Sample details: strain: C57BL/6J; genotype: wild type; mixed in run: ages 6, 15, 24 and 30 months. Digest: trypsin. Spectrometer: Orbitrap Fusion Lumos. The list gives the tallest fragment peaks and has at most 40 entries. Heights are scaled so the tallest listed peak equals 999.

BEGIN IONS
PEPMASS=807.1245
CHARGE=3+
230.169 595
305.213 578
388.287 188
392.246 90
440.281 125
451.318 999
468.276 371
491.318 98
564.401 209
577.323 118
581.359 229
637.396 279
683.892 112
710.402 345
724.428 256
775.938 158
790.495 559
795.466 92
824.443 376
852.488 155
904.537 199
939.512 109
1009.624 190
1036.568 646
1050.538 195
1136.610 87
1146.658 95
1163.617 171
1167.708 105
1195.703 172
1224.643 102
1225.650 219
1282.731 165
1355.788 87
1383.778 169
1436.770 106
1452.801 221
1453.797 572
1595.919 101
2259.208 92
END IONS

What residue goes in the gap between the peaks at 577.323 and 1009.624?
The spacing of 432.301 matches lysine (K) with a TMTpro tag, whose residue mass is 432.302.

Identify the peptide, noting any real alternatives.
  [+304.2071]-SANK[+304.2071]WSTPSGASWK[+304.2071], probability 99%

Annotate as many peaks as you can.
y1 451.318
y2 637.396
y3 724.428
y4 795.466
y5 852.488
y6 939.512
y7 1036.568
y9 1224.643
b1 392.246
b3 577.323
b4 1009.624
b5 1195.703
b6 1282.731
b7 1383.778
a5 1167.708
a7 1355.788
whole tag 305.213

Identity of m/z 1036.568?
m/z 1036.568 is y7: the last 7 residues (PSGASWK), charge 1+.

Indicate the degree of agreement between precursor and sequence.
The deviation from the calculated m/z of 807.1232 is +1.6 ppm.